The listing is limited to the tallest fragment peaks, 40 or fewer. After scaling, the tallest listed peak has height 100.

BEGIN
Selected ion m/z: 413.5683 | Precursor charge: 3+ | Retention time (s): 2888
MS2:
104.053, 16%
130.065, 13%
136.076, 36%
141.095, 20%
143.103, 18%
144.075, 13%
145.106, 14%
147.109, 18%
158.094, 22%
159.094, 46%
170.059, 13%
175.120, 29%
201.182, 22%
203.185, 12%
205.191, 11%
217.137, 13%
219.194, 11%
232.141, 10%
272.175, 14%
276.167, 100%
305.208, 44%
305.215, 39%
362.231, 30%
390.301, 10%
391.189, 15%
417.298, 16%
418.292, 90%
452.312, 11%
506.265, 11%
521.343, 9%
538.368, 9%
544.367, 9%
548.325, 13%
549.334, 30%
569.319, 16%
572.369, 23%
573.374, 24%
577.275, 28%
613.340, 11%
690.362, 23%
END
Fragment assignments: 175.12 y1 +R, 276.17 y2 +T, 391.19 y3 +D, 577.28 y4 +W, 690.36 y5 +I, 418.29 b1 +(+304.21)-L, 549.33 b2 +M, 158.09 y1-NH3, 390.30 a1, 521.34 a2, 104.05 imm. M, 159.09 imm. W, 305.22 intact tag
Peptide call: (+304.21)-LMIWDTR
Confidence: 0.99
Other candidates: none found
Modified residues: an iTRAQ 8-plex tag on the N-terminus | Chemical formula: C49[13C]7H91N14[15N]O14S | Cleavages seen: 6 of 6 | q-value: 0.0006 | Observed mass: 1237.683 Da | Order not fixed by the main ion series: none

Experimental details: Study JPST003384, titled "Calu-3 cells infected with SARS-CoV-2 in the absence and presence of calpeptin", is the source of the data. This one is from Homo sapiens. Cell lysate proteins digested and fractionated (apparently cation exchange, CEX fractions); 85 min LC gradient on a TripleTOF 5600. Sample details: strain: Calu-3; material: cells. Peptides were produced with trypsin as the protease. Data acquired on TripleTOF 5600.